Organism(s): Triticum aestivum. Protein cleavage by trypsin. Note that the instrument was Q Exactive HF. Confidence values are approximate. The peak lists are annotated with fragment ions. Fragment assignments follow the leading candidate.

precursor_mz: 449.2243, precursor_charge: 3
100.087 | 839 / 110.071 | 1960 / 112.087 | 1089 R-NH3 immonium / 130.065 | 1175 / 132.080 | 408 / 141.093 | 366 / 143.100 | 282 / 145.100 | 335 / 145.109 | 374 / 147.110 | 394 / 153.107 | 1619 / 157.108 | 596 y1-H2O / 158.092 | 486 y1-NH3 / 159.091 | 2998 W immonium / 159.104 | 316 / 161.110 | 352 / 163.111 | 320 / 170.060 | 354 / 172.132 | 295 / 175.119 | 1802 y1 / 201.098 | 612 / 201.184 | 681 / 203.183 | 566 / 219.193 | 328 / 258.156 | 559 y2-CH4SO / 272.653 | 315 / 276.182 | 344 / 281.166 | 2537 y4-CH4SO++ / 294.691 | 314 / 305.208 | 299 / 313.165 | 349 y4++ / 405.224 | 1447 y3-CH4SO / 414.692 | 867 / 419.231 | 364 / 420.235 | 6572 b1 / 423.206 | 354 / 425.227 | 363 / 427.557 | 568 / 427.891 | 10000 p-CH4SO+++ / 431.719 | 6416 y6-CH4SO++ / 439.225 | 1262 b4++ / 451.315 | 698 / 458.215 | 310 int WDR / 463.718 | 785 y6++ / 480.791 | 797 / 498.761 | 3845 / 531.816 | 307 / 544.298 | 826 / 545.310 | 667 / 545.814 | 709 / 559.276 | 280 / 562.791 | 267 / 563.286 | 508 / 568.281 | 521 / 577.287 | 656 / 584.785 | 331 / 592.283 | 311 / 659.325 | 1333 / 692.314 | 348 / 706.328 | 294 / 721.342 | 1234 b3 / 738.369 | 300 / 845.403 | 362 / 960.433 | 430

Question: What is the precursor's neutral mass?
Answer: The calculation (m/z − 1.00728) × 3 returns 1344.651 Da.

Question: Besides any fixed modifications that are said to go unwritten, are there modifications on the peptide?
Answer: The answer is yes: an iTRAQ 8-plex tag on the N-terminus and oxidation on M6.

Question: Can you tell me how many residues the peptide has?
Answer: A total of 7 residues.

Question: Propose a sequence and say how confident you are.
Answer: (itraq8)-DWDRFM(ox)R [95%]

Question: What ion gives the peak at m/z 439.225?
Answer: Ion: b4++. m/z: 439.225. Corresponds to the first 4 residues (DWDR), charge 2+.

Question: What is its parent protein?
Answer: Photosystem II reaction center Psb28 protein (CFC21_074759, A0A9R1KWP6), residues 246 to 252 (shared; other genes: 8).